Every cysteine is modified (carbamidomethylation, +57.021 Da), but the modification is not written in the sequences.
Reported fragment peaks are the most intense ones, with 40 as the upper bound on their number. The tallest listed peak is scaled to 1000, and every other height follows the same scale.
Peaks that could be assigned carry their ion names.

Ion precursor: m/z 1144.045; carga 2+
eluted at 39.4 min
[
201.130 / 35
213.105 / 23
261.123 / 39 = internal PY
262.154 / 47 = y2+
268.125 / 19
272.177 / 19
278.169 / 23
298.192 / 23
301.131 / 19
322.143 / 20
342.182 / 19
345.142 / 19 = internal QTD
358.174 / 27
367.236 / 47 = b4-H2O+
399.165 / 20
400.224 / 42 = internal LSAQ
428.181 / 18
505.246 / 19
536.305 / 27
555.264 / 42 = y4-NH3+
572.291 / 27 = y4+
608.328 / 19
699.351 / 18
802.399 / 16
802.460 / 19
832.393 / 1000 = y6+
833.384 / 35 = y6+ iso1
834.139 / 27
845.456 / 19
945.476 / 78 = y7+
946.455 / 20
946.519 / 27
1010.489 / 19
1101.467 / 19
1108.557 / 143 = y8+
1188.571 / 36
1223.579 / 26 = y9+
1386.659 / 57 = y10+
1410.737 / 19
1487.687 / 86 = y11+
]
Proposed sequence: ALLSAQTDTYDYLPYFYSR
Posterior probability: 90%
PTMs: none | Elemental formula: C107H151N23O33 | Theoretical neutral mass: 2286.0845 Da | Share of listed intensity explained: 75% | Bond coverage: 8 of 18 | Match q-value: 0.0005 | From protein: monodehydroascorbate reductase (NADH) (COLO4_08367, A0A1R3KGC0) | Location: 376-394 | Measured neutral mass: 2286.075 Da

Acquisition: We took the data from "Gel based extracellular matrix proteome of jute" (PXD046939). Organism(s): Corchorus olitorius. Sample conditions: strain: O-4; material: seedling. Digestion of the proteins employed trypsin. Measured on TripleTOF 6600.